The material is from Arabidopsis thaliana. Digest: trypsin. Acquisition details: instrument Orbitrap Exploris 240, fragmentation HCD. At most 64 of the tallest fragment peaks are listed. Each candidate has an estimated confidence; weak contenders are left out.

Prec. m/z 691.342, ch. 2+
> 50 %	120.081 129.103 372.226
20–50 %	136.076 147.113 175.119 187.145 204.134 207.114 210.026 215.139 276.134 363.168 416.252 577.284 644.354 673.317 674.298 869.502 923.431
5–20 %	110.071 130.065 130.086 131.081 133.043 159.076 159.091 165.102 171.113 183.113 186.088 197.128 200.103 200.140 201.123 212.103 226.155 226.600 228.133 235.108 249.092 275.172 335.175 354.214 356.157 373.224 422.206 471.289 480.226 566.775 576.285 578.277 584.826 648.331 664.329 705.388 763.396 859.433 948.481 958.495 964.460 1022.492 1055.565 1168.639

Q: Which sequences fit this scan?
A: SAFQNESFVPAGK
Match confidence: firm

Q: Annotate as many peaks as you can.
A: immonium F (120.081) | y1-H2O (129.103) | y1-NH3 (130.086) | a2 (131.081) | y1 (147.113) | b2 (159.076) | y2 (204.134) | y3 (275.172) | y4-H2O (354.214) | y4 (372.226) | y5 (471.289) | y7 (705.388) | y9 (948.481)

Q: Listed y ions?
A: y1, y2, y3, y4, y5, y7 and y9.